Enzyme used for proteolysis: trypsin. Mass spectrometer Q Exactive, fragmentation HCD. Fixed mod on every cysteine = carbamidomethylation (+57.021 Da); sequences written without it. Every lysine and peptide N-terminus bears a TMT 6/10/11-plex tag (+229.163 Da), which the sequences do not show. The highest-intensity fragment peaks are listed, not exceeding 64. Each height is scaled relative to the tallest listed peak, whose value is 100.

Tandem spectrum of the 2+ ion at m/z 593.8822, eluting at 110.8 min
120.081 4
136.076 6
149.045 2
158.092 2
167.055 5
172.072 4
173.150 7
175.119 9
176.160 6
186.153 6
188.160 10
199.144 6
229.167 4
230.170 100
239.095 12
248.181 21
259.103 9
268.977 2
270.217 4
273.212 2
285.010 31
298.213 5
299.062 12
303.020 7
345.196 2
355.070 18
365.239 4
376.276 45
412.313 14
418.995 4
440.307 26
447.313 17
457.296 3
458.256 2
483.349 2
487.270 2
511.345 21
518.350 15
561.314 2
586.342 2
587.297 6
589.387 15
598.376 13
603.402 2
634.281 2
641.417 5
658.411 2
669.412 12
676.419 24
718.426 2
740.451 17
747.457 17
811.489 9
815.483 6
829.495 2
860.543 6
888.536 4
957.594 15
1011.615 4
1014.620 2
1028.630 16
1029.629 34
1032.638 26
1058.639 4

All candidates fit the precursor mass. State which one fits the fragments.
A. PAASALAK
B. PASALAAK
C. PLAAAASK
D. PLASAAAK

Option D.

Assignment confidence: 99%
Matched peaks: 230.170 [tag ion]; 376.276 [y(1)]; 440.307 [b(2)]; 676.419 [y(5)]; 511.345 [b(3)]; 447.313 [y(2)]; 740.451 [b(6)]; 747.457 [y(6)]; 518.350 [y(3)]; 589.387 [y(4)]; 412.313 [a(2)]; 598.376 [b(4)]; 669.412 [b(5)]; 811.489 [b(7)]; 860.543 [y(7)]; 641.417 [a(5)]; 483.349 [a(3)]; 658.411 [y(5)-H2O]